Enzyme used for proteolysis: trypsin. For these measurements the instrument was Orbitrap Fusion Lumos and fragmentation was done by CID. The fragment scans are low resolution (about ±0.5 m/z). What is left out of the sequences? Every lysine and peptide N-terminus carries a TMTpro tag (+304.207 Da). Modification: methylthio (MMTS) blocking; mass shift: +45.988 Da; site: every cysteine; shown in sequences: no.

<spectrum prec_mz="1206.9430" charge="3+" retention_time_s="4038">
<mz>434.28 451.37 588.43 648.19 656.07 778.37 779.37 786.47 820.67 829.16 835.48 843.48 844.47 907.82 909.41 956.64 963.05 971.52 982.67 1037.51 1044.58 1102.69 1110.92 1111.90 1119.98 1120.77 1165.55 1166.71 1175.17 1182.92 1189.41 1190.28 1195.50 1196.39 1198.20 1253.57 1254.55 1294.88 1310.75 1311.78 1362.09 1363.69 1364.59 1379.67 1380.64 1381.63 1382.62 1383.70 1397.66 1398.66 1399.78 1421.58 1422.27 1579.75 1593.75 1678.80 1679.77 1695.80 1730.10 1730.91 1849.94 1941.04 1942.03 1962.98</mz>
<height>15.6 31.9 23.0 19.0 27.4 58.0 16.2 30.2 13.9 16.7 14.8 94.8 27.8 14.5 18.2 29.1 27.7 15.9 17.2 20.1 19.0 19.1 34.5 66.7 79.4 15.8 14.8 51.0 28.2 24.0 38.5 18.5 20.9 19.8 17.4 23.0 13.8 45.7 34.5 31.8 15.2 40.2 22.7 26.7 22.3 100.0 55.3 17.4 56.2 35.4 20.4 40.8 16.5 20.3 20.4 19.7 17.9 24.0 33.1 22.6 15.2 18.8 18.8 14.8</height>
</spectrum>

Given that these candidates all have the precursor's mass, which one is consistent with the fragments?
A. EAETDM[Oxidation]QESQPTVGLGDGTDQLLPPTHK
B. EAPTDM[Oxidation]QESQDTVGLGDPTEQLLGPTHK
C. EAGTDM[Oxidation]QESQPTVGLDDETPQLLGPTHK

Best fit: C
Matches among the b and y ions: 8 for A, 9 for B and 18 for C.

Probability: 0.85
Runners-up: EAGTDMQESQP[Oxidation]TVGLDDETPQLLGPTHK 0.10
Interpreted peaks (top candidate):
y1 451.37
y2 588.43
y4 786.47
y5 843.48
y6 956.64
y9 1294.88
y9(2+) 648.19
y12(2+) 820.67
y15(2+) 963.05
y18(2+) 1111.90
y23(2+) 1421.58
y27(2+) 1593.75
b1 434.28
b5 778.37
b10 1397.66
y18-H2O(2+) 1102.69
y19-H2O(2+) 1166.71
b8-NH3 1165.55
b10-H2O or b23-H2O(2+) 1379.67
b5 isotope 779.37
y5 isotope 844.47
b10 isotope 1398.66